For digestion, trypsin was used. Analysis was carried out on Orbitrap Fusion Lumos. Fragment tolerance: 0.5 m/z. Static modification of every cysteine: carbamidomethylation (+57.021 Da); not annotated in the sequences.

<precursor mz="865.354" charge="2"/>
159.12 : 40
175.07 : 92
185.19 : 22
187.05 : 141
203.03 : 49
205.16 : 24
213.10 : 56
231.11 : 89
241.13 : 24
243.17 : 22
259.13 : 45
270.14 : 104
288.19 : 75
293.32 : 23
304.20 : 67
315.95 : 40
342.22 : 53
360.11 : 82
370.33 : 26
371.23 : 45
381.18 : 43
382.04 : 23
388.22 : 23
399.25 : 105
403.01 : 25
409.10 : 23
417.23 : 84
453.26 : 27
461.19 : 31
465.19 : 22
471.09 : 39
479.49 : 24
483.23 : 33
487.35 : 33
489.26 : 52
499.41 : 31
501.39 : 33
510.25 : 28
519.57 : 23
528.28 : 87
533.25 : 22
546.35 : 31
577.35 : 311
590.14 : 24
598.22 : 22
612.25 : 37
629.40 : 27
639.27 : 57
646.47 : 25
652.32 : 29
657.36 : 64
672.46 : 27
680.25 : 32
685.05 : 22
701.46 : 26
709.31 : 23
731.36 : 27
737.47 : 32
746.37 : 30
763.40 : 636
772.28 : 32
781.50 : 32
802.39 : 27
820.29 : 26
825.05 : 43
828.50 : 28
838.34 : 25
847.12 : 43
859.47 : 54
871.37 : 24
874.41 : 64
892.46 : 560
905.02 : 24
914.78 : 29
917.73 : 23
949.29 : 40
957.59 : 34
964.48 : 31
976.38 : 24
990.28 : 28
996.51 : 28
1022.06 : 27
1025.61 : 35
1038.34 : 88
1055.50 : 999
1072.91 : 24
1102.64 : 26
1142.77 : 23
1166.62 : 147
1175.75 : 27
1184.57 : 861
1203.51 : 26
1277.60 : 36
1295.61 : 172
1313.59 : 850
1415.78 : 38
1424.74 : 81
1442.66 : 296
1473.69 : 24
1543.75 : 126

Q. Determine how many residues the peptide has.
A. Length: 13 residues.

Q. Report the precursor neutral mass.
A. It is 1728.693 Da, since (m/z − 1.00728) × 2 gives that value.

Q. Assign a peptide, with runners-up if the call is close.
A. GETEEEYEWCIER
Conf.: high

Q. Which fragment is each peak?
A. y1 175.07 | b2 187.05 | b3-H2O 270.14 | b3 288.19 | y2 304.20 | b4-H2O or y3-H2O 399.25 | b4 or y3 417.23 | b5-H2O 528.28 | b5 546.35 | y4 577.35 | y5-NH3 746.37 | y5 763.40 | b7-H2O 820.29 | b7 838.34 | y6-H2O 874.41 | y6 892.46 | y7 1055.50 | y8-H2O 1166.62 | y8 1184.57 | y9-H2O or b10-H2O 1295.61 | y9 1313.59 | y10-H2O 1424.74 | y10 1442.66 | y11 1543.75

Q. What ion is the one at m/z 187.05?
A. Ion b2 is the peak at m/z 187.05: the first 2 residues (GE), charge 1+.